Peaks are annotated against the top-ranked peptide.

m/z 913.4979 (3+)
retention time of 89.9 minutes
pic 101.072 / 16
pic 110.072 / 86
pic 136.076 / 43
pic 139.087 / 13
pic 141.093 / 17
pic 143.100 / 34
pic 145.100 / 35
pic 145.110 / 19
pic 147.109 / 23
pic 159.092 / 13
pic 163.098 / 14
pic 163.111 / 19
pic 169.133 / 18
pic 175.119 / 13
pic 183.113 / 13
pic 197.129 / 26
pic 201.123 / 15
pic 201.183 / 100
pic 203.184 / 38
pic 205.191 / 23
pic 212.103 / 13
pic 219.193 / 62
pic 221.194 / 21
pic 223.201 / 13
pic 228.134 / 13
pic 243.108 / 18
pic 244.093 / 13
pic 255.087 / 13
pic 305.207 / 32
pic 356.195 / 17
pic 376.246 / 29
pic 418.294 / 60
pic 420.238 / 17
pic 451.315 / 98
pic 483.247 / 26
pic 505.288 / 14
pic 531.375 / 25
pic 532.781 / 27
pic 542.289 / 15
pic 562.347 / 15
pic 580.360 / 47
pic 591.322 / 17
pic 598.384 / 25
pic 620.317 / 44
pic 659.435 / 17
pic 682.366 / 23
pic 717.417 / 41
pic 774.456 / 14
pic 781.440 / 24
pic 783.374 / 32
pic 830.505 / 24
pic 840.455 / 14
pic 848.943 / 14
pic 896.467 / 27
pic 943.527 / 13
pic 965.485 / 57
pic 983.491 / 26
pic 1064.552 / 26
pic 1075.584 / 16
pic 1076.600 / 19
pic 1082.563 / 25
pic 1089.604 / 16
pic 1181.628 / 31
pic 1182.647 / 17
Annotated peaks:
m/z 451.315: y1 +K(+304.21)
m/z 580.360: y2 +E
m/z 717.417: y3 +H
m/z 830.505: y4 +L
m/z 1089.604: y6 +C(+57.02)V
m/z 376.246: b1 +(+304.21)-A
m/z 505.288: b2 +E
m/z 620.317: b3 +D
m/z 783.374: b4 +Y
m/z 896.467: b5 +L
m/z 983.491: b6 +S
m/z 1082.563: b7 +V
m/z 1181.628: b8 +V
m/z 562.347: y2-H2O
m/z 965.485: b6-H2O
m/z 1064.552: b7-H2O
m/z 101.072: Imm-Q
m/z 110.072: Imm-H
m/z 136.076: Imm-Y
Match: (+304.21)-AEDYLSVVLNQLC(+57.02)VLHEK(+304.21) - almost certain
Elemental formula: C108[13C]14H200N30[15N]2O36S
Cleavages seen: 13 of 17
Protein: Albumin (ALB, P02768)
Protein positions: 473-490
Species: Homo sapiens
Termini: one end was not made by the enzyme

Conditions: Origin (species): Homo sapiens. Sample conditions: material: uterosacral ligament connective tissue. Protease used: trypsin. Measurements were performed with Q Exactive as the instrument.